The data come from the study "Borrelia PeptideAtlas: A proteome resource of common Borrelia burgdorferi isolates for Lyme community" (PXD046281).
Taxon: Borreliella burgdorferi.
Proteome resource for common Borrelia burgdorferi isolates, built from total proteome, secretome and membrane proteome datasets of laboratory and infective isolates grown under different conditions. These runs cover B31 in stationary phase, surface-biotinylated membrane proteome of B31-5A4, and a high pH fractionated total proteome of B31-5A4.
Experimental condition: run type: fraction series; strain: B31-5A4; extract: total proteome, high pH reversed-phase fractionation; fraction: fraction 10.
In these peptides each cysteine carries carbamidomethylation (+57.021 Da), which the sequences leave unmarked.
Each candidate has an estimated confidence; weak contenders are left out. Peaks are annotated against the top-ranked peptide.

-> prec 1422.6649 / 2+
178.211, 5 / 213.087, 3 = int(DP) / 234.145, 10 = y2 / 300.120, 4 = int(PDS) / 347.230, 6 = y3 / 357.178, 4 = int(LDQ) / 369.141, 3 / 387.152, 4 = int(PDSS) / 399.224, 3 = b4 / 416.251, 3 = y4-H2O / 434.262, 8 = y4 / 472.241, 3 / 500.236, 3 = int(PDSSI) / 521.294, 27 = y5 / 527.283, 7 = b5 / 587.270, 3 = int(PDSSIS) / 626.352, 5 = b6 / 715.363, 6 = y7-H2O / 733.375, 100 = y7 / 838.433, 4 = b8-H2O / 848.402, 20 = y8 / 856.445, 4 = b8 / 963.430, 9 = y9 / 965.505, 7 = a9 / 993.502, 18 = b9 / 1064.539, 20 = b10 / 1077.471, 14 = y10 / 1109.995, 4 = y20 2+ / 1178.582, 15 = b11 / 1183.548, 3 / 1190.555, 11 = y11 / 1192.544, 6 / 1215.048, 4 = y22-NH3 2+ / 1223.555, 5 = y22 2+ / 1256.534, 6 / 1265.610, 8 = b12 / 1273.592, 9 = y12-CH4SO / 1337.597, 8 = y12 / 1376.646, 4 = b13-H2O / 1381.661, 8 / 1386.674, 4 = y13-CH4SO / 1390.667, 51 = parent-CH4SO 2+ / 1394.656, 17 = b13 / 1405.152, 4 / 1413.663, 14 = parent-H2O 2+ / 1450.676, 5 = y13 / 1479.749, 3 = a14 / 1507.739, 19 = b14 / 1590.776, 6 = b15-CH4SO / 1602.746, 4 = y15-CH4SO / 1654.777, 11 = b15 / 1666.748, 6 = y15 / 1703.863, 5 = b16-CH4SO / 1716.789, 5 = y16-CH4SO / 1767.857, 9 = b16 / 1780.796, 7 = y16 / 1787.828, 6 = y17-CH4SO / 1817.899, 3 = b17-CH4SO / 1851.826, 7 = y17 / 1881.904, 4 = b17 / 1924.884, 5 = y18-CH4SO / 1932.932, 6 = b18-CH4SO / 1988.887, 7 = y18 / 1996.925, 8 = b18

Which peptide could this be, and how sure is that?
1. VALDQVTEHANSELM[Oxidation]LNDDPDSSISK (confident)

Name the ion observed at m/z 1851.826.
You are looking at y17 at m/z 1851.826, which corresponds to the last 17 residues (ANSELMLNDDPDSSISK), charge 1+.

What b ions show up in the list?
b4, b5, b6, b8, b9, b10, b11, b12, b13, b14, b15, b16, b17 and b18.